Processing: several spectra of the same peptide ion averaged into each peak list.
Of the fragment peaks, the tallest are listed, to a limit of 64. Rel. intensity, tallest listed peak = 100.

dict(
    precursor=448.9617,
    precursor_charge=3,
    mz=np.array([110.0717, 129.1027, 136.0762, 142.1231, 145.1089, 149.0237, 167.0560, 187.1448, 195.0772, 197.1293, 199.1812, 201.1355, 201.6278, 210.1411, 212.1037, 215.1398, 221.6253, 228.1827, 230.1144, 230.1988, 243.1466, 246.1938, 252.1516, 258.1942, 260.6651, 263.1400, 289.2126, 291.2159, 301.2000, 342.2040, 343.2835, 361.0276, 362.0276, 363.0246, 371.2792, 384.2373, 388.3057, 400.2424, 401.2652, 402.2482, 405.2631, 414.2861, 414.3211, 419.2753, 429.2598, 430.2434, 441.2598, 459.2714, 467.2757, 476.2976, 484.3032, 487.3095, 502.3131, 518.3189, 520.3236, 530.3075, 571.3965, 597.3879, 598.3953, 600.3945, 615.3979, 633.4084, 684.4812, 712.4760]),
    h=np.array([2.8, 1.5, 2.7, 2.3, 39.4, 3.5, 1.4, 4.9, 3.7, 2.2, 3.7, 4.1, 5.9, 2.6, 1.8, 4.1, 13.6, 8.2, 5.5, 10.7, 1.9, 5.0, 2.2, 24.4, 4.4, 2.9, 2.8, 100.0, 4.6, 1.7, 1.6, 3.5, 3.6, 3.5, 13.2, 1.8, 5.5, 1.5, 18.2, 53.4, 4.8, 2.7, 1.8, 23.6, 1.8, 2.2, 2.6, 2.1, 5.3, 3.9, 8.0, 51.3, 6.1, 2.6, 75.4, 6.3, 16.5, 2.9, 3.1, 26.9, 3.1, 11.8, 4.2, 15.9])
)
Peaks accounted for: 291.2159: y1, 520.3236: y3, 402.2482: y2-NH3, 145.1089: intact tag, 258.1942: b1, 419.2753: y2, 401.2652: y2-H2O, 712.4760: b5, 371.2792: b2, 633.4084: y4, 230.1988: a1, 502.3131: y3-H2O, 201.6278: y2-NH3++, 230.1144: internal TQ, 187.1448: internal IT-CO, 260.6651: y3++, 684.4812: a5, 215.1398: internal IT, 615.3979: y4-H2O, 210.1411: y2++, 197.1293: internal IT-H2O, 252.1516: y3-NH3++, 212.1037: internal TQ-H2O, 342.2040: internal LDL, 343.2835: a2
Rank 1: [+144.1021]-LLDLLITQK[+144.1021], probability 99%
Bond coverage: 6 of 8

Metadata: The sample is from Plasmodium falciparum. MS/MS fragmentation: HCD.